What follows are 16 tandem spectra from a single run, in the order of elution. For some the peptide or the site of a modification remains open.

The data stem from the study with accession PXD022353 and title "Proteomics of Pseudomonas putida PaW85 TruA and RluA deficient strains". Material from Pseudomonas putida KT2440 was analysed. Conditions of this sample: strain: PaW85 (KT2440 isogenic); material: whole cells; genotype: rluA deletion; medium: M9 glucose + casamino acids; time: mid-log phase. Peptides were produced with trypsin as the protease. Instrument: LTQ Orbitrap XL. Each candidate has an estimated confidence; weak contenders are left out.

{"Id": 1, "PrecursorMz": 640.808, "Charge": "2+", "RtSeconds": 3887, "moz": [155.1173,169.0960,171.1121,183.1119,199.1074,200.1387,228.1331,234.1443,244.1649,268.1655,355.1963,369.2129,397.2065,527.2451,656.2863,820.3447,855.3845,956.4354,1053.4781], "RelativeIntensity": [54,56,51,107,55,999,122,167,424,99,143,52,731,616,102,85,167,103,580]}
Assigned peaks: 171.1121 -> int(PT-CO), 199.1074 -> int(PT), 200.1387 -> a2, 228.1331 -> b2, 234.1443 -> y2, 527.2451 -> y10^2+, 656.2863 -> y6, 855.3845 -> y8, 956.4354 -> y9, 1053.4781 -> y10
Leading candidate: NLPTAQGYSDSK
Reliability: highly likely, 90%

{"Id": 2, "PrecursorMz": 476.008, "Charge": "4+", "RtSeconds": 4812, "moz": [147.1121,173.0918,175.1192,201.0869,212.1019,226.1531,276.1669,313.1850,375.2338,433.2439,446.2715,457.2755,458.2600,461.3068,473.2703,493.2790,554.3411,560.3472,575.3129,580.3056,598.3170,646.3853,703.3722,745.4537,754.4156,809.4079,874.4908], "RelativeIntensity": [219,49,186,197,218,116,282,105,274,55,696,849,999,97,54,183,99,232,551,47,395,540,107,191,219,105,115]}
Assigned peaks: 147.1121 -> y1, 226.1531 -> b2, 313.1850 -> b3, 461.3068 -> y4, 473.2703 -> y9^2+, 493.2790 -> b5-H2O, 580.3056 -> b6-H2O, 598.3170 -> b6, 646.3853 -> y6, 745.4537 -> y7, 809.4079 -> b8, 874.4908 -> y8
Leading candidate: KPSPTSPNFAEVGQSVKK
Reliability: almost certain, 99%
Probably co-isolated: LGHTLAEGAEAVTR, charge 3, m/z 475.59; its peaks: 175.1192 -> y1, 276.1669 -> y2, 375.2338 -> y3, 446.2715 -> y4, 575.3129 -> y5, 703.3722 -> y7

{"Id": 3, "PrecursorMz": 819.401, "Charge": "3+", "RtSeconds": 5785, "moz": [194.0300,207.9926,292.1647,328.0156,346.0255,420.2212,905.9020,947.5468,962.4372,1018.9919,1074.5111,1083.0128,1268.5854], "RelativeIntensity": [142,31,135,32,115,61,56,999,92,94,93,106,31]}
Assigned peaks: 292.1647 -> b2, 420.2212 -> b3, 905.9020 -> y16^2+, 962.4372 -> y17^2+, 1018.9919 -> y18^2+, 1074.5111 -> y19-NH3^2+, 1083.0128 -> y19^2+, 1268.5854 -> y11
Leading candidate: YKQLIDEQAVSKQEYDDANAK
Reliability: highly likely, 90%

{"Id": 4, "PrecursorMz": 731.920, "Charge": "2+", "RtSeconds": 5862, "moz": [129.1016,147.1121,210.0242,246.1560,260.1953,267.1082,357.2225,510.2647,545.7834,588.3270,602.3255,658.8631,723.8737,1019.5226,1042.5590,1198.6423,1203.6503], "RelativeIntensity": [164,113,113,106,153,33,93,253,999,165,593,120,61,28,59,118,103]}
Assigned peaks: 129.1016 -> y1-H2O, 147.1121 -> y1, 260.1953 -> y2, 267.1082 -> int(EH), 357.2225 -> b3, 510.2647 -> b9^2+, 545.7834 -> b10^2+, 602.3255 -> b11^2+, 658.8631 -> b12^2+, 1019.5226 -> b9, 1203.6503 -> b11
Leading candidate: SLRPLEHGEALLK
Reliability: highly likely, 90%

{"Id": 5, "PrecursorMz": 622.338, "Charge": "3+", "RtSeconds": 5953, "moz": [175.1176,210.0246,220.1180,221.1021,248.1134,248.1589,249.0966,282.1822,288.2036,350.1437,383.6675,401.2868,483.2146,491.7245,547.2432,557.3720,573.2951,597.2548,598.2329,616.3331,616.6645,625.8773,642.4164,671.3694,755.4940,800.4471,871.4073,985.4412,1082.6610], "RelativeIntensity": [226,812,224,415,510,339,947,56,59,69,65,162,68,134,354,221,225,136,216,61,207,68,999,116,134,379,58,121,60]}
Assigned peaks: 248.1134 -> b2-H2O, 248.1589 -> y2, 249.0966 -> b2-NH3, 282.1822 -> int(PLA), 350.1437 -> int(HPD), 383.6675 -> b7-NH3^2+, 483.2146 -> b9-NH3^2+, 491.7245 -> b9^2+, 547.2432 -> b10-NH3^2+, 597.2548 -> b5-H2O, 598.2329 -> b5-NH3, 616.3331 -> precursor-H2O^3+, 616.6645 -> precursor-NH3^3+, 625.8773 -> y12^2+, 642.4164 -> y6, 755.4940 -> y7, 800.4471 -> y15^2+, 1082.6610 -> y10
Leading candidate: QHPDHPAAQQLPLALTK
Reliability: highly likely, 90%

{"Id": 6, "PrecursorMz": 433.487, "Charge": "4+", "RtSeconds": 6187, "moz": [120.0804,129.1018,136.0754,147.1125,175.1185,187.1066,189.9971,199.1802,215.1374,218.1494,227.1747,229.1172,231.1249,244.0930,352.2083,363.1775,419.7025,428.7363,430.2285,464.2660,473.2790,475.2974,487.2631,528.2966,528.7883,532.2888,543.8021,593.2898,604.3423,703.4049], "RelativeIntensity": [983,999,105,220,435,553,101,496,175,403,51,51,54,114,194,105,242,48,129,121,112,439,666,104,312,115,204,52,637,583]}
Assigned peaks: 175.1185 -> y1, 199.1802 -> a2, 227.1747 -> b2, 352.2083 -> y6^2+, 430.2285 -> int(ETAK), 464.2660 -> y8-H2O^2+, 475.2974 -> y4, 528.2966 -> y9-H2O^2+, 528.7883 -> y9-NH3^2+, 604.3423 -> y5, 703.4049 -> y6
Leading candidate: LIDQSTQEIVETAKR
Reliability: highly likely, 90%

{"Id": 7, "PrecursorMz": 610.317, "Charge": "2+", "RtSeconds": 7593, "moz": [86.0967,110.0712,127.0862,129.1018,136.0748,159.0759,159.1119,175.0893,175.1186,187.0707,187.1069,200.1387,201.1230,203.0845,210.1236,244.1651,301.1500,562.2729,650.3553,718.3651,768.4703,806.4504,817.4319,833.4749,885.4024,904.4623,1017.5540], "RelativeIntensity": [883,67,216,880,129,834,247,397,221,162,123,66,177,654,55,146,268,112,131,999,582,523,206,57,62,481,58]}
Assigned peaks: 86.0967 -> L/I immonium, 159.1119 -> int(SV-CO), 175.0893 -> a2, 175.1186 -> y1, 187.1069 -> int(SV), 201.1230 -> int(LS), 203.0845 -> b2, 562.2729 -> y5, 718.3651 -> y7, 817.4319 -> y8, 904.4623 -> y9, 1017.5540 -> y10
Leading candidate: AMLSVGVQMAGR
Reliability: almost certain, 99%

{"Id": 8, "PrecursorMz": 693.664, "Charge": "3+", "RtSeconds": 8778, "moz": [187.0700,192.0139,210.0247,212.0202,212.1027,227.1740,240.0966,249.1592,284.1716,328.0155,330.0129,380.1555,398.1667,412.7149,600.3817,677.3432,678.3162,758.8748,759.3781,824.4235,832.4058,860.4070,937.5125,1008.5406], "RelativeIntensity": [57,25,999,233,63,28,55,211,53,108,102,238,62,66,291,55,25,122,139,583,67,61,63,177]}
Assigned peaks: 187.0700 -> b2, 240.0966 -> b3-H2O, 284.1716 -> y2, 398.1667 -> b5-H2O, 412.7149 -> y7^2+, 677.3432 -> y12^2+, 678.3162 -> int(PKDAEH), 758.8748 -> y13^2+, 759.3781 -> y13^2+ isotope, 824.4235 -> y7, 832.4058 -> y14^2+, 937.5125 -> y8, 1008.5406 -> y9
Leading candidate: EGAGTFYDMVAIPKDAEHK
Reliability: highly likely, 90%

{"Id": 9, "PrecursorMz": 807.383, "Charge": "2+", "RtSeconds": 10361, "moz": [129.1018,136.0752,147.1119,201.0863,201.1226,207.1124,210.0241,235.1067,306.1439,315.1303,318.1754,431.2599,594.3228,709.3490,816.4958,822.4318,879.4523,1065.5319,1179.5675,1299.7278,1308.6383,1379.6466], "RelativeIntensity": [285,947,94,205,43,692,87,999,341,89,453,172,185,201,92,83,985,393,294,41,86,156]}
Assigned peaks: 129.1018 -> y1-H2O, 136.0752 -> Y immonium, 147.1119 -> y1, 201.0863 -> int(AE), 207.1124 -> a2, 235.1067 -> b2, 306.1439 -> b3, 315.1303 -> int(AEN), 318.1754 -> y3, 431.2599 -> y4, 594.3228 -> y5, 709.3490 -> y6, 822.4318 -> y7, 879.4523 -> y8, 1065.5319 -> y9, 1179.5675 -> y10, 1379.6466 -> y12
Leading candidate: YAAENWGLDYLGNK
Reliability: almost certain, 99%

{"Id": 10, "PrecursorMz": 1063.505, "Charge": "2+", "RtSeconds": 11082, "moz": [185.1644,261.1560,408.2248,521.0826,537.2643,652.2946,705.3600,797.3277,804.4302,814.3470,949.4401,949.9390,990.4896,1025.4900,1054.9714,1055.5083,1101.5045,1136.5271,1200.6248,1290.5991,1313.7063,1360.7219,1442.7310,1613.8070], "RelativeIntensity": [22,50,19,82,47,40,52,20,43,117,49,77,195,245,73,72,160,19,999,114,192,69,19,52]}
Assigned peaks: 261.1560 -> y2, 408.2248 -> y3, 537.2643 -> y4, 652.2946 -> y5, 949.4401 -> y15^2+, 949.9390 -> y15^2+ isotope, 1025.4900 -> y8, 1054.9714 -> precursor-NH3^2+, 1101.5045 -> b9, 1136.5271 -> y9-NH3, 1290.5991 -> y10
Leading candidate: LDANFFQHQPYLDEFNK
Reliability: highly likely, 90%

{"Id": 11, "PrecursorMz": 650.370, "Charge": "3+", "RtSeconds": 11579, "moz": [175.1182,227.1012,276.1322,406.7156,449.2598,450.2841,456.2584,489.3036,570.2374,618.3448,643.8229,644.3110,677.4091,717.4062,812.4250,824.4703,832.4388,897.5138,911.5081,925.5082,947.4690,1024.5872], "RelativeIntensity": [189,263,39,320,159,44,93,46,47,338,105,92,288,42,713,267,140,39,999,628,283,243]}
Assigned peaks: 175.1182 -> y1, 406.7156 -> b7^2+, 450.2841 -> y3, 456.2584 -> y7^2+, 677.4091 -> y5, 812.4250 -> b7, 824.4703 -> y6, 897.5138 -> a8, 911.5081 -> y7, 925.5082 -> b8, 1024.5872 -> y8
Leading candidate: LGIRDEQLLSFNLFKR
Reliability: highly likely, 90%

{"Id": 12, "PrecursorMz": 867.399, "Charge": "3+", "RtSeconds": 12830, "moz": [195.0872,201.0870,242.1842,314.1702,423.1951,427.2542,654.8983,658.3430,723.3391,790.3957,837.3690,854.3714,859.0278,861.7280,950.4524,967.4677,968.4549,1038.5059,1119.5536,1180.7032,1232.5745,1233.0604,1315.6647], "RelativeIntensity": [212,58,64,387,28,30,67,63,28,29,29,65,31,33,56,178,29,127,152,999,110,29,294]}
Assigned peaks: 195.0872 -> b2, 423.1951 -> b4, 723.3391 -> y6, 837.3690 -> b8, 854.3714 -> y7, 861.7280 -> precursor-NH3^3+, 950.4524 -> b9, 967.4677 -> y8, 1038.5059 -> y9
Leading candidate: HGIDAVEDLIDSC(cam)HALMNYGVDR
Reliability: more likely than not, 80%
Other possibilities: HGIDAVEDLLDSC(cam)HALMNYGVDR [less likely, 10%]
Leucine and isoleucine cannot be told apart here.

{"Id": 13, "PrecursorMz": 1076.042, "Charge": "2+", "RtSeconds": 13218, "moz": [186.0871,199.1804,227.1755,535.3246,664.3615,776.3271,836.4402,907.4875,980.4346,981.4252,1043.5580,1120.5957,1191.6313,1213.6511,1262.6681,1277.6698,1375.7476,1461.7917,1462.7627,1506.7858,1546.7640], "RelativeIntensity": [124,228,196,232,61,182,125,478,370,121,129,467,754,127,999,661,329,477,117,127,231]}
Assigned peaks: 186.0871 -> int(AN), 199.1804 -> a2, 227.1755 -> b2, 535.3246 -> y4, 664.3615 -> y5, 776.3271 -> b6, 836.4402 -> y7, 907.4875 -> y8, 1120.5957 -> y10, 1191.6313 -> y11, 1262.6681 -> y12, 1375.7476 -> y13, 1506.7858 -> y14
Leading candidate: LIEEC(cam)MLAANVATAEFLQK
Reliability: almost certain, 99%

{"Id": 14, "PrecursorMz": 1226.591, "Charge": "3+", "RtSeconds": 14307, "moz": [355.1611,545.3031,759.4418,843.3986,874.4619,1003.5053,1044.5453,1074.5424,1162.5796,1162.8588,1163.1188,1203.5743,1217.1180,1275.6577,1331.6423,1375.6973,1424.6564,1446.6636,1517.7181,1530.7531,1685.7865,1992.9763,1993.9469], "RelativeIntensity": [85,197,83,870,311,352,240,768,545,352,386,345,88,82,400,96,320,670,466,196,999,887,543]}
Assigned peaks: 355.1611 -> int(DPAA), 545.3031 -> y5, 759.4418 -> y7, 843.3986 -> y16^2+, 874.4619 -> y8, 1003.5053 -> y9, 1044.5453 -> b9, 1074.5424 -> y10, 1203.5743 -> y11, 1331.6423 -> y12, 1446.6636 -> y13, 1517.7181 -> y14, 1685.7865 -> y16, 1992.9763 -> b17
Leading candidate: EFDQVVLGRPVFFVDEDPAADQEAEDTLAEVAR
Reliability: highly likely, 90%

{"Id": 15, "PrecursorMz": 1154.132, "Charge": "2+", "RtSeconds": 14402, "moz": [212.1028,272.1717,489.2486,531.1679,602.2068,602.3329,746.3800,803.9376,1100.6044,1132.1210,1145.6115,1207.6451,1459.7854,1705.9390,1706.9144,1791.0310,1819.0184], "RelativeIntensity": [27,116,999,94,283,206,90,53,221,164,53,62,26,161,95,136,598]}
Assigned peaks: 212.1028 -> int(PN), 489.2486 -> y4, 602.3329 -> y5, 746.3800 -> b6, 803.9376 -> b13^2+, 1100.6044 -> b9, 1145.6115 -> precursor-NH3^2+, 1207.6451 -> y10, 1459.7854 -> b12, 1705.9390 -> b14, 1819.0184 -> b15
Leading candidate: TPYRIDILQPVYFVLPNMK
Reliability: highly likely, 90%

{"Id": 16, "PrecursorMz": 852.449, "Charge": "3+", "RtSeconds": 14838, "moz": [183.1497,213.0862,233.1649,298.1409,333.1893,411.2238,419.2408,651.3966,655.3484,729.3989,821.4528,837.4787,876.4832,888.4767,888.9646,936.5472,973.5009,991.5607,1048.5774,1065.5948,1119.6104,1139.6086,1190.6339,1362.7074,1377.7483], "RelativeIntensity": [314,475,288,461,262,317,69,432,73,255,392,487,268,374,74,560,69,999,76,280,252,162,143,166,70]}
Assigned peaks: 333.1893 -> y3, 411.2238 -> y7^2+, 419.2408 -> b7^2+, 651.3966 -> b6, 821.4528 -> y7, 837.4787 -> b7, 936.5472 -> b8, 991.5607 -> y9, 1048.5774 -> b9-NH3, 1065.5948 -> b9, 1119.6104 -> y10, 1362.7074 -> y13
Leading candidate: RPANVLWVEQGDAQGLFDLLSAR
Reliability: highly likely, 90%